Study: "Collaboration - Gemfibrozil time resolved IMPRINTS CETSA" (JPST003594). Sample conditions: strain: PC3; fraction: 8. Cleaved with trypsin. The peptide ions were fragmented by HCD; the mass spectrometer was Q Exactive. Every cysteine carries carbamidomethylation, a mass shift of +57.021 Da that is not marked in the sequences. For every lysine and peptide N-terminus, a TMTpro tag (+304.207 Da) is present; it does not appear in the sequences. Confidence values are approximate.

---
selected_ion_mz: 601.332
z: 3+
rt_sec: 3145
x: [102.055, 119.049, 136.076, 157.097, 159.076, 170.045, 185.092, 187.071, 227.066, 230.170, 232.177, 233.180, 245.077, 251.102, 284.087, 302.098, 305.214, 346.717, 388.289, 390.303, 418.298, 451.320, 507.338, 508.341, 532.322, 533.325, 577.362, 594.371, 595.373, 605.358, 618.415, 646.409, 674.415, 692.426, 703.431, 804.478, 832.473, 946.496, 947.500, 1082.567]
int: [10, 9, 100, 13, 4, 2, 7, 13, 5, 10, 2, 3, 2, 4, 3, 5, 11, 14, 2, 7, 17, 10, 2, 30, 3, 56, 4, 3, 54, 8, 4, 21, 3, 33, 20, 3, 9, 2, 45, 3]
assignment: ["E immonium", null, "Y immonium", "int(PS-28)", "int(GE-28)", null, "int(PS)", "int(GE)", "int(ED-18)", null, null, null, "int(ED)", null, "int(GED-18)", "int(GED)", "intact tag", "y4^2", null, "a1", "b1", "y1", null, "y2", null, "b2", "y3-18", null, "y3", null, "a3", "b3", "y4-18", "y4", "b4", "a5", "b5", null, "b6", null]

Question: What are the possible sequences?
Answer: LDLGEDYPSGK (99%)

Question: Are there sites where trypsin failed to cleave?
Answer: Missed cleavages: none.